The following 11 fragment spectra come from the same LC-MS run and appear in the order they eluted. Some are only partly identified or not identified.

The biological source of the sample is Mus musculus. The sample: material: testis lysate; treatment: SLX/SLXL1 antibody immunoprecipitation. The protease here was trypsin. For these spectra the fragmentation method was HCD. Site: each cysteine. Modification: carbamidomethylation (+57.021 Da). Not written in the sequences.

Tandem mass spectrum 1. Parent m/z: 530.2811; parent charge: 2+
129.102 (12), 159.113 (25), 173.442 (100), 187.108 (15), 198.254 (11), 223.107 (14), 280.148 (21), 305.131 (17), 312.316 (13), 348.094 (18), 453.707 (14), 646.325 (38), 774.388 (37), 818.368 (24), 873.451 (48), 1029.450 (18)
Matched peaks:
  159.113 a2
  187.108 b2
  646.325 y5
  774.388 y6
  873.451 y7
Candidates, best first:
1) SVVQQQQSR, 0.90

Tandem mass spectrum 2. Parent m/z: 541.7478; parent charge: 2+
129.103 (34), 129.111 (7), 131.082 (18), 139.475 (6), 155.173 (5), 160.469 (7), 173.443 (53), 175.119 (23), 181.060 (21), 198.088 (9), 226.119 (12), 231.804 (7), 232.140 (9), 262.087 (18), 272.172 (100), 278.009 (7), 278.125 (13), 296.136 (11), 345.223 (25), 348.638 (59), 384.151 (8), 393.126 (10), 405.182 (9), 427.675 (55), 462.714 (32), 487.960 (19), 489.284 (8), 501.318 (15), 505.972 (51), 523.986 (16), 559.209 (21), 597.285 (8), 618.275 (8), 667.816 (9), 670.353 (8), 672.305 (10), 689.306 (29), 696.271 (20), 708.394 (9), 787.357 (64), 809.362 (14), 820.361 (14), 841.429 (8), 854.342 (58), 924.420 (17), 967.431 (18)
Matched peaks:
  131.082 a2
  278.125 b3-H2O
  296.136 b3
  427.675 b8^2+
  462.714 y8^2+
  787.357 y7
  854.342 b8
  924.420 y8
  967.431 b9
Candidates, best first:
1) SAHGDRDDLP, 0.90

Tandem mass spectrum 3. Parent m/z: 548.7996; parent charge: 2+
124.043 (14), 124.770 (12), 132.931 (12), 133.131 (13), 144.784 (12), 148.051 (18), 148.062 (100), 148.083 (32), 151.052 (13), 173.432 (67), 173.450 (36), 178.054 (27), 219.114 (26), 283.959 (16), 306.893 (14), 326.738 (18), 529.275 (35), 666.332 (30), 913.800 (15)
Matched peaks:
  219.114 b2
  529.275 y5
  666.332 y6
Candidates, best first:
1) FAVLHGEAPR, 0.90

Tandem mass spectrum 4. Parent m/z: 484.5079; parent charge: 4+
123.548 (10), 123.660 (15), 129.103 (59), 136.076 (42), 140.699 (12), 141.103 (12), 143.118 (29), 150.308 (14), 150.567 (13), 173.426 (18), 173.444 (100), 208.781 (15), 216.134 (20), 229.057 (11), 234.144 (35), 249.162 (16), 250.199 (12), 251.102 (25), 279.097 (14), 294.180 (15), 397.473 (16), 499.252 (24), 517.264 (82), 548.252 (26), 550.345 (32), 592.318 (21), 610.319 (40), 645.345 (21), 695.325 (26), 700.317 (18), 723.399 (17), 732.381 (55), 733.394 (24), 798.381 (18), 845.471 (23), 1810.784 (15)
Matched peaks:
  129.103 y1-H2O
  136.076 imm. Y
  216.134 y2-H2O
  234.144 y2
  499.252 y5-H2O
  517.264 y5
  610.319 b6-H2O
  645.345 y6
  723.399 b7-H2O
  732.381 y7
  845.471 y8
Candidates, best first:
1) ESVKPSLADYLSKPGESK, 0.90

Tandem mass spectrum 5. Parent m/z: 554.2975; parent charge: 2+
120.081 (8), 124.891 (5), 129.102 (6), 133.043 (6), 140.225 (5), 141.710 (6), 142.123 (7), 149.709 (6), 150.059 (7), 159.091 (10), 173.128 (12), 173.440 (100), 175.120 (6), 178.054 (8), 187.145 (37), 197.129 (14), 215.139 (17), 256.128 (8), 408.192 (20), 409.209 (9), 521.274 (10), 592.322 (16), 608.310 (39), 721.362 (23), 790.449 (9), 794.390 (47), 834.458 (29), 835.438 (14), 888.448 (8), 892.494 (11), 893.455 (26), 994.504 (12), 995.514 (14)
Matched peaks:
  129.102 y1-H2O
  133.043 imm. C(cam)
  159.091 imm. W
  187.145 a2
  197.129 b2-H2O
  215.139 b2
  408.192 y3
  521.274 y4
  608.310 y5
  794.390 y6
  893.455 y7
  994.504 y8
  995.514 y8 iso1
Candidates, best first:
1) ITVWSLCTK, 0.99

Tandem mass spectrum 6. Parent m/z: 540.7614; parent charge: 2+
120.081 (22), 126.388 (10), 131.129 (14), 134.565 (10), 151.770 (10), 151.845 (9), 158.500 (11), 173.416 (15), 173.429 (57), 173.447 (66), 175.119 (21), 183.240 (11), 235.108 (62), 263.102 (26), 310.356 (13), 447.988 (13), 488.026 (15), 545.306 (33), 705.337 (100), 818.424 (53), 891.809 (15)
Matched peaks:
  120.081 imm. F
  175.119 y1
  235.108 a2
  263.102 b2
  545.306 y4
  705.337 y5
  818.424 y6
Candidates, best first:
1) DFLCQIER, 0.99

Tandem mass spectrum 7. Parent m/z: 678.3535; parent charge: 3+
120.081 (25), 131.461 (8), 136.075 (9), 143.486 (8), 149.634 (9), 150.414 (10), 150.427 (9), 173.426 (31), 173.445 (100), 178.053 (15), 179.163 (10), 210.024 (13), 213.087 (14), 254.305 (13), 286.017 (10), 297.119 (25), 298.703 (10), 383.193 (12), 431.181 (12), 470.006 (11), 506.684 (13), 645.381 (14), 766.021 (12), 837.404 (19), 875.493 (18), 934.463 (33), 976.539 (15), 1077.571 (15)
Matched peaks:
  297.119 b3-NH3
  645.381 y5
  875.493 y7
  976.539 y8
  1077.571 y9
Candidates, best first:
1) QGQLSVEDVTTMVLCKPK, 0.60

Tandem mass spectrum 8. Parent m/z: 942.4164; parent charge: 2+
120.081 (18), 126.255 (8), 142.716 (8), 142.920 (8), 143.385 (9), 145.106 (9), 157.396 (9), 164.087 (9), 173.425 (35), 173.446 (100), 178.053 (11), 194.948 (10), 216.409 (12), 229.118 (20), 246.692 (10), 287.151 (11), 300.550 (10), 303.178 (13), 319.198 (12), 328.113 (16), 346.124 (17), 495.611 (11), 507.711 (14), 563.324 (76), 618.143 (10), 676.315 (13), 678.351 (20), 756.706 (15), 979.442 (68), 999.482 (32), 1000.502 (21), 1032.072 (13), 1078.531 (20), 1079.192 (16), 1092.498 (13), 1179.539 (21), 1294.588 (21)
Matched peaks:
  120.081 imm. F
  229.118 b2
  319.198 y3
  328.113 internal DDP
  346.124 internal DET
  563.324 y5
  678.351 y6
  979.442 y9
  1179.539 y11
  1294.588 y12
Candidates, best first:
1) LDETMDSIGEDDPFTAK, 0.90

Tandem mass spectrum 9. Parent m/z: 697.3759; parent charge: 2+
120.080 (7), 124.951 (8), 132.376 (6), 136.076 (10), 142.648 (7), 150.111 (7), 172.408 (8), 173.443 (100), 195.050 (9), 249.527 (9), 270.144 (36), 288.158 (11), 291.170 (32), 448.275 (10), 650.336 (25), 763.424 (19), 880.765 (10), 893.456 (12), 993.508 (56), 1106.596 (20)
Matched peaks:
  270.144 b3-H2O
  288.158 b3
  448.275 y4
  650.336 y6
  763.424 y7
  993.508 y9
  1106.596 y10
Candidates, best first:
1) SSLLTELSDSLTK, 0.90

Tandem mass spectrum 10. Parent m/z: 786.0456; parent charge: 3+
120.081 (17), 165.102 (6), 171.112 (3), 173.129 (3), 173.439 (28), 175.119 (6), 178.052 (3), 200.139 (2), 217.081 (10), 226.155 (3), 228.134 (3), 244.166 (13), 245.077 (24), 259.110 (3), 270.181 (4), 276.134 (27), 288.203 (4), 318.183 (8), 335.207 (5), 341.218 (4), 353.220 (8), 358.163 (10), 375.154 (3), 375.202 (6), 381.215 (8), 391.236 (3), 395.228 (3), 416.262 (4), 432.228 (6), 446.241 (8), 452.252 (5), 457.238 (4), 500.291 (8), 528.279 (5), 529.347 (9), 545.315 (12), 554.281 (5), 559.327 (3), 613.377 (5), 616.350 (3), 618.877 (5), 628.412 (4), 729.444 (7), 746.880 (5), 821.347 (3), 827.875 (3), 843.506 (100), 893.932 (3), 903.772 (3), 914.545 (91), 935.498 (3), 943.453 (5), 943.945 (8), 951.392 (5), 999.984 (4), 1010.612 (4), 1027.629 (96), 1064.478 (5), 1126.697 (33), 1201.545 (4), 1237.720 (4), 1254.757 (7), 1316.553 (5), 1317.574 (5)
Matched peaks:
  217.081 a2
  226.155 y2-H2O
  244.166 y2
  245.077 b2
  358.163 b3
  375.202 y3
  432.228 y4
  554.281 b5-H2O
  943.453 y17^2+
  951.392 y9
  999.984 y18^2+
  1064.478 y10
  1201.545 y11
  1316.553 y12
Candidates, best first:
1) DELLTNQLIDHLMGESDGMPK, 0.90

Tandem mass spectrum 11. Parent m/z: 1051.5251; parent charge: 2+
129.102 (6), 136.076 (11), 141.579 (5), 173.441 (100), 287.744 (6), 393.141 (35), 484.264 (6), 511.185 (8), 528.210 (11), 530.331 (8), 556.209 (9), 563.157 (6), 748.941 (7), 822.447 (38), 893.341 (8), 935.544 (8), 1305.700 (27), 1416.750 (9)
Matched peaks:
  129.102 y1-H2O
  136.076 imm. Y
  393.141 b3
  528.210 a4
  556.209 b4
  822.447 y7
  935.544 y8
  1305.700 y11
  1416.750 y12-NH3
Candidates, best first:
1) YNDYIQPICLPFGVFQK, 0.90